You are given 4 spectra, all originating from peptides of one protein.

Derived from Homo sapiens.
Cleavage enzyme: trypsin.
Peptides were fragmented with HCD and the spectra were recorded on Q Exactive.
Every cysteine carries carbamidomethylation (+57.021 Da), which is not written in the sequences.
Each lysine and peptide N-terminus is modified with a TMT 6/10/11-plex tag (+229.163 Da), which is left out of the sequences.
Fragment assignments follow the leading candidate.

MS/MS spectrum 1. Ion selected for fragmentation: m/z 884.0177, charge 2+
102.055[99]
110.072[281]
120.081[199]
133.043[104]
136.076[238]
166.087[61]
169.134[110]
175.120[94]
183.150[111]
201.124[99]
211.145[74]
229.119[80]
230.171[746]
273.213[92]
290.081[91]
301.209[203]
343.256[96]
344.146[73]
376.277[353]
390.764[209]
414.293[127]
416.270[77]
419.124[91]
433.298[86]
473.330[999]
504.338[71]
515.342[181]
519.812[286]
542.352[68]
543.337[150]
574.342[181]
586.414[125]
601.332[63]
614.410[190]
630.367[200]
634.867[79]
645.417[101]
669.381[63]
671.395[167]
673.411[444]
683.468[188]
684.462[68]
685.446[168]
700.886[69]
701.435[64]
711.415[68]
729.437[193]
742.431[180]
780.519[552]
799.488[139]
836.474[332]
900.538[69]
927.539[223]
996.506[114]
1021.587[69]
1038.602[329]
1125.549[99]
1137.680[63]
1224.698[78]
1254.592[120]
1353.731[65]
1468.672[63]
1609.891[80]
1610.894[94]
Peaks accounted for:
- 175.120: y1 +R
- 601.332: y5
- 1038.602: y9
- 1224.698: y11 +SV
- 1353.731: y12 +E
- 301.209: b1 +A
- 414.293: b2 +L
- 543.337: b3 +E
- 630.367: b4 +S
- 729.437: b5 +V
- 273.213: a1
- 515.342: a3
- 102.055: imm E
- 230.171: intact tag
Peptide candidates:
- ALESVPLNLPESLR (confidence 0.99)

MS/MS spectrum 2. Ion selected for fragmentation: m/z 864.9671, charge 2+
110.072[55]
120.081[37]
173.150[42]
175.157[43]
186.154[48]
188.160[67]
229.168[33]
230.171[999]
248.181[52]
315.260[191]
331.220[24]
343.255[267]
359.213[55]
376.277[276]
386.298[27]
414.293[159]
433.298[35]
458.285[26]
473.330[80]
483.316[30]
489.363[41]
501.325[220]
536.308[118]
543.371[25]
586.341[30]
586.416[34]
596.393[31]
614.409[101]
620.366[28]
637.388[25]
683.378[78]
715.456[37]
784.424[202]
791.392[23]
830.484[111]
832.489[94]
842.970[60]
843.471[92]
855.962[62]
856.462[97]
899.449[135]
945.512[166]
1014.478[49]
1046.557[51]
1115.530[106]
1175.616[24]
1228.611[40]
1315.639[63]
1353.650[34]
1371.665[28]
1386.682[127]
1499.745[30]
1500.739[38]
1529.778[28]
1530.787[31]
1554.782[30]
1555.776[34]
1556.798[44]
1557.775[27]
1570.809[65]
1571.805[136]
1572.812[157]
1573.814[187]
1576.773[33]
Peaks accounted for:
- 376.277: y1 +K
- 536.308: y2 +C
- 683.378: y3 +F
- 784.424: y4 +T
- 899.449: y5 +D
- 1014.478: y6 +D
- 1115.530: y7 +T
- 1228.611: y8 +I
- 1315.639: y9 +S
- 1386.682: y10 +A
- 343.255: b1 +I
- 414.293: b2 +A
- 501.325: b3 +S
- 614.409: b4 +I
- 715.456: b5 +T
- 830.484: b6 +D
- 945.512: b7 +D
- 1046.557: b8 +T
- 1353.650: b10 +FC
- 483.316: b3-H2O
- 596.393: b4-H2O
- 1175.616: b9-H2O
- 315.260: a1
- 386.298: a2
- 473.330: a3
- 586.416: a4
- 855.962: prec-H2O++
- 856.462: prec-NH3++
- 120.081: imm F
- 230.171: intact tag
Peptide candidates:
- IASITDDTFCK (confidence 0.99)

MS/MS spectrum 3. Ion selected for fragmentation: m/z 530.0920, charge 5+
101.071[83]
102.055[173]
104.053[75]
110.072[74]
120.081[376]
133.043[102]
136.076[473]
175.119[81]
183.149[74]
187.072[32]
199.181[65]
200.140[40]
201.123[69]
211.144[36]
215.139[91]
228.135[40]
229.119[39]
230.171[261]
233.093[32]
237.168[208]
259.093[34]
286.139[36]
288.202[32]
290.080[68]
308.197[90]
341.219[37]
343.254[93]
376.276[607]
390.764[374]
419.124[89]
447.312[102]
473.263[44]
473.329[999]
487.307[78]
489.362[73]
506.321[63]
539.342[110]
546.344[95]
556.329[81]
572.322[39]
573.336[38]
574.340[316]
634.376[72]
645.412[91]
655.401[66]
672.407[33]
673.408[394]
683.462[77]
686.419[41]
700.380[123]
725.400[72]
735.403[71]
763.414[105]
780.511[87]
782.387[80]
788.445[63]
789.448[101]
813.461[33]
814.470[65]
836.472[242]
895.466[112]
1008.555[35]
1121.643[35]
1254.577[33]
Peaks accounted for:
- 376.276: y1 +K
- 473.329: y2 +P
- 237.168: y2++
- 683.462: y4 +PL
- 780.511: y5 +P
- 390.764: y5++
- 343.254: b1 +L
- 487.307: b3 +SG
- 574.340: b4 +S
- 673.408: b5 +V
- 836.472: b6 +Y
- 1254.577: b9 +CEE
- 556.329: b4-H2O
- 655.401: b5-H2O
- 546.344: a4
- 645.412: a5
- 183.149: internal-PL-CO
- 187.072: internal-DA
- 201.123: internal-EV-CO
- 211.144: internal-PL
- 229.119: internal-EV
- 259.093: internal-EE
- 286.139: internal-DAV
- 290.080: internal-CE
- 308.197: internal-PPL
- 419.124: internal-CEE
- 102.055: imm E
- 133.043: imm C(cam)
- 136.076: imm Y
- 230.171: intact tag
Peptide candidates:
- LSGSVYCEEVDIDAVPPLPK (confidence 0.90)

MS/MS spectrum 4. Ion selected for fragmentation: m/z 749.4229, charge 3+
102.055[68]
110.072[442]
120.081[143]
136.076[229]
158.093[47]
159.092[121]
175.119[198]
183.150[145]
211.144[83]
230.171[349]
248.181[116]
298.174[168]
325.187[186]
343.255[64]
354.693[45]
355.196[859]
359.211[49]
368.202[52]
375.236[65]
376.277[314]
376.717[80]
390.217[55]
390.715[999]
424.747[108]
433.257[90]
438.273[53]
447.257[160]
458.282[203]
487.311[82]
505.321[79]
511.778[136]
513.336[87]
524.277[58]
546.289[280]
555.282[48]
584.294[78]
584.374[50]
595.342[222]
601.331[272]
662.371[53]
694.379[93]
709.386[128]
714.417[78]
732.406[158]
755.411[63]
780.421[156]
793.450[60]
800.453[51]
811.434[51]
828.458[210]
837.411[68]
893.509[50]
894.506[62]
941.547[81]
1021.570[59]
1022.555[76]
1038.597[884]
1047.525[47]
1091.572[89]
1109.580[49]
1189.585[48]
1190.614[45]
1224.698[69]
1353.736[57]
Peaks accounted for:
- 175.119: y1 +R
- 375.236: y3 +SL
- 601.331: y5 +PE
- 714.417: y6 +L
- 828.458: y7 +N
- 941.547: y8 +L
- 1038.597: y9 +P
- 1224.698: y11 +SV
- 1353.736: y12 +E
- 343.255: b1 +L
- 458.282: b2 +D
- 595.342: b3 +H
- 298.174: b3++
- 709.386: b4 +N
- 355.196: b4++
- 780.421: b5 +A
- 390.715: b5++
- 893.509: b6 +L
- 447.257: b6++
- 1022.555: b7 +E
- 511.778: b7++
- 1109.580: b8 +S
- 158.093: y1-NH3
- 811.434: y7-NH3
- 1021.570: y9-NH3
- 1091.572: b8-H2O
- 546.289: b8-H2O++
- 183.150: internal-PL-CO
- 211.144: internal-PL
- 325.187: internal-PLN
- 438.273: internal-PLNL
- 102.055: imm E
- 110.072: imm H
- 230.171: intact tag
Peptide candidates:
- LDHNALESVPLNLPESLR (confidence 0.90)

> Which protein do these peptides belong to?
Mimecan (OGN, P20774).

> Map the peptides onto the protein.
LSGSVYCEEVDIDAVPPLPK (100-119), LDHNALESVPLNLPESLR (220-237), ALESVPLNLPESLR (224-237), IASITDDTFCK (246-256).

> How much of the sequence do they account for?
Out of 298 residues, 49; that is 16%.